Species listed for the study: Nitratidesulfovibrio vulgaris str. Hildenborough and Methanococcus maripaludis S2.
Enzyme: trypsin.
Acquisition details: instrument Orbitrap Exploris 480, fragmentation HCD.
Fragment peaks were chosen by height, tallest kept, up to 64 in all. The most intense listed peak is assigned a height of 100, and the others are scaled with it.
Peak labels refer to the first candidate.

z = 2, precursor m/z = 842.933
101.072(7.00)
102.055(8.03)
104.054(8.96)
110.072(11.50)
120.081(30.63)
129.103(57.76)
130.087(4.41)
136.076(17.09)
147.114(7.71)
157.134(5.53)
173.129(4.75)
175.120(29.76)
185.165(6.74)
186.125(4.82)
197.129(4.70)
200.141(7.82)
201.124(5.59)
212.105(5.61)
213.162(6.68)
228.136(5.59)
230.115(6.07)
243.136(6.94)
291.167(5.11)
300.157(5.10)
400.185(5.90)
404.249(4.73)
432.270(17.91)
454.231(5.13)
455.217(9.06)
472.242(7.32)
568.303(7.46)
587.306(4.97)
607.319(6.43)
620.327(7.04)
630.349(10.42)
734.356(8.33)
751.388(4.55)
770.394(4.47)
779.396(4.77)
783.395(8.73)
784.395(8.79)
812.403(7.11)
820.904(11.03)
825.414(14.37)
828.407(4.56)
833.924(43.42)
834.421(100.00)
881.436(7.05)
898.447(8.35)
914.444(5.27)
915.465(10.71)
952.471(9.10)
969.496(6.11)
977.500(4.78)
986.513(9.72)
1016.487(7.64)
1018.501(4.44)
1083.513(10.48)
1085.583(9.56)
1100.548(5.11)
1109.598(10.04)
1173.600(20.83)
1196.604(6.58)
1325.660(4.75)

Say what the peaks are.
{"175.120": "y1 +R", "432.270": "y3 +TR", "751.388": "y6 +GFD", "969.496": "y8 +AF", "1100.548": "y9 +M", "607.319": "y10^2 +L", "230.115": "b2 +QT", "472.242": "b4 +LE", "734.356": "y6-NH3", "881.436": "y7-NH3", "952.471": "y8-NH3", "1083.513": "y9-NH3", "1196.604": "y10-NH3", "770.394": "y13-NH3^2", "212.105": "b2-H2O", "454.231": "b4-H2O", "455.217": "b4-NH3", "568.303": "b5-NH3", "101.072": "a1", "833.924": "p-H2O^2", "834.421": "p-NH3^2", "243.136": "int. LE", "102.055": "E immonium", "104.054": "M immonium", "120.081": "F immonium"}

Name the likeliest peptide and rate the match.
QTLELMAFGFDTRR
Est. probability: 99%

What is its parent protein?
histidine kinase (DVU_3152, Q726F6, Nitratidesulfovibrio vulgaris), residues 350 to 363.

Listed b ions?
b2 and b4.